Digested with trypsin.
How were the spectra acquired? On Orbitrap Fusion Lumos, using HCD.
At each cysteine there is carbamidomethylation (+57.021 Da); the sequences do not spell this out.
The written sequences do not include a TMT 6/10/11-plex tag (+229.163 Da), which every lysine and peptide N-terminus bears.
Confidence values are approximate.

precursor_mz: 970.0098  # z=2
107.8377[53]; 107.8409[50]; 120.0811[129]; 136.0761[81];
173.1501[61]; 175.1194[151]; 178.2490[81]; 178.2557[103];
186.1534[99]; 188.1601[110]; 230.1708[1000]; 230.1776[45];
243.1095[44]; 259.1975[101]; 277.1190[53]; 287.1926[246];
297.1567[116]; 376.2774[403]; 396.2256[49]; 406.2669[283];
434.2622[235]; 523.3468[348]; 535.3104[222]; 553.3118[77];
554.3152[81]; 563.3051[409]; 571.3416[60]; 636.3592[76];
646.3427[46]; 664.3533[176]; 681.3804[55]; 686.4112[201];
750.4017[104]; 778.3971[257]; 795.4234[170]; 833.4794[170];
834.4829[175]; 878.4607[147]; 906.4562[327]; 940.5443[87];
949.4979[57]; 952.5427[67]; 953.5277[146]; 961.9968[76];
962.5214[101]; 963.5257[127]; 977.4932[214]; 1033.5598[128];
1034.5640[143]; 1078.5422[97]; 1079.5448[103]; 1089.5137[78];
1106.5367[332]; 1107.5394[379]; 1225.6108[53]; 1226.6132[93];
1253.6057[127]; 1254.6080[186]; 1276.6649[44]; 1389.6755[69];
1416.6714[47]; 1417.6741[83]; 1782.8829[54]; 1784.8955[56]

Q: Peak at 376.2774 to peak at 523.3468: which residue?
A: Subtraction gives 147.0694, which matches the residue mass of phenylalanine (F) (147.0684).

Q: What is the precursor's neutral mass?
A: Taking the proton mass 1.00728 off the m/z and then multiplying by 2 gives 1938.005 Da.

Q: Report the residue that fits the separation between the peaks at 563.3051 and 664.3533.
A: Spacing 101.0482 -> threonine (T), residue mass 101.0477.

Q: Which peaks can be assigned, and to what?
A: 376.28 y(1) +K, 523.35 y(2) +F, 686.41 y(3) +Y, 833.48 y(4) +F, 962.52 y(5) +E, 1033.56 y(6) +A, 287.19 b(1) +G, 434.26 b(2) +F, 563.31 b(3) +E, 664.35 b(4) +T, 778.40 b(5) +N, 906.46 b(6) +Q, 977.49 b(7) +A, 1106.54 b(8) +E, 1253.61 b(9) +F, 1416.67 b(10) +Y, 646.34 b(4)-H2O, 1089.51 b(8)-NH3, 259.20 a(1), 406.27 a(2), 535.31 a(3), 636.36 a(4), 750.40 a(5), 878.46 a(6), 949.50 a(7), 1078.54 a(8), 1225.61 a(9), 243.11 NQ internal, 277.12 FE internal, 120.08 Imm-F, 136.08 Imm-Y, 230.17 intact tag, 834.48 y(4) 13C, 1034.56 y(6) 13C, 1079.54 a(8) 13C, 1107.54 b(8) 13C, 1254.61 b(9) 13C

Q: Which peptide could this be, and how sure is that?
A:
1. GFETNQAEFYFK (0.99)